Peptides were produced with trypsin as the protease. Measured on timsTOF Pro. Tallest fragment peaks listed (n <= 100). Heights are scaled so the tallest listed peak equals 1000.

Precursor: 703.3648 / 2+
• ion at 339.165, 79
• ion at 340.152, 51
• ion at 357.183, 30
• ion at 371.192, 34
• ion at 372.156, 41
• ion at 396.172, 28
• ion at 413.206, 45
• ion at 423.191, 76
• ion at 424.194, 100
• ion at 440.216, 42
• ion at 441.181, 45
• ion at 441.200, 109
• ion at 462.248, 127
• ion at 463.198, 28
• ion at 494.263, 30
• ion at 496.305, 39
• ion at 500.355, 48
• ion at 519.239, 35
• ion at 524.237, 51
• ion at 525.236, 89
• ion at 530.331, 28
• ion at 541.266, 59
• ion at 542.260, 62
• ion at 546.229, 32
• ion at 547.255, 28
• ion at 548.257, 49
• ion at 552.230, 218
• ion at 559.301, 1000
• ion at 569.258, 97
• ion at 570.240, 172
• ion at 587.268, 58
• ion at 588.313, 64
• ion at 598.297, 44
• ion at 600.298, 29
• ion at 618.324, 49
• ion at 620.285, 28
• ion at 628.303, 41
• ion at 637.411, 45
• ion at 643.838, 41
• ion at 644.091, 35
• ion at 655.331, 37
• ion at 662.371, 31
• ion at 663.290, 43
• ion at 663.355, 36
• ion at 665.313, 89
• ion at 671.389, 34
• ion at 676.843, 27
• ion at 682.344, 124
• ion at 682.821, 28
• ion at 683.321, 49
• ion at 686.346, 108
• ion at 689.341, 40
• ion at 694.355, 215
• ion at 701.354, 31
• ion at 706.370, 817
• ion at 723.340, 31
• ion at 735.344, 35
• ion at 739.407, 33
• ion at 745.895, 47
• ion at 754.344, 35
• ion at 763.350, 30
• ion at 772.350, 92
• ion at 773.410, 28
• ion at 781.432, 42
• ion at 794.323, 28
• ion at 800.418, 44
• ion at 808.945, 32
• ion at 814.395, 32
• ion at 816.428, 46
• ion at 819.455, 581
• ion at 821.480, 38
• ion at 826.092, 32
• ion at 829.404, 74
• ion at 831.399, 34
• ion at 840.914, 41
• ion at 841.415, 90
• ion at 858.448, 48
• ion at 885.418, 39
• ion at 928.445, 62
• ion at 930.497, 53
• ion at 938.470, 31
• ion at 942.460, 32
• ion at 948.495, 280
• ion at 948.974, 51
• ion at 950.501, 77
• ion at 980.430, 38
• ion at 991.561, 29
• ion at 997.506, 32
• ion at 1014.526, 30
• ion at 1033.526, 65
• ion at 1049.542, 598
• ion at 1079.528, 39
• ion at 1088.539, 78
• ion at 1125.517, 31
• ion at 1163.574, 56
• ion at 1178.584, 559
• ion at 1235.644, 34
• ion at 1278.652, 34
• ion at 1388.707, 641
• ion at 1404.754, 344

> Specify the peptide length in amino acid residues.
Peptide length = 11 residues.

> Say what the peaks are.
462.248: y(3)
559.301: y(4)
706.370: y(5)
819.455: y(6)
948.495: y(7)
1049.542: y(8)
1178.584: y(9)
587.268: b(5)
689.341: y(5)-NH3
339.165: b(3)-H2O
340.152: b(3)-NH3
440.216: b(4)-H2O
441.200: b(4)-NH3
569.258: b(5)-H2O
570.240: b(5)-NH3
682.344: b(6)-H2O
683.321: b(6)-NH3
829.404: b(7)-H2O
694.355: parent-H2O^2+

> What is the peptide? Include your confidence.
1. QVETELFPC[Propionamide]LR | very high

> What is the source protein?
Aflatoxin B1 aldehyde reductase member 2 (AKR7A2, O43488), residues 206 to 216 (not unique: other genes encoding it, 2).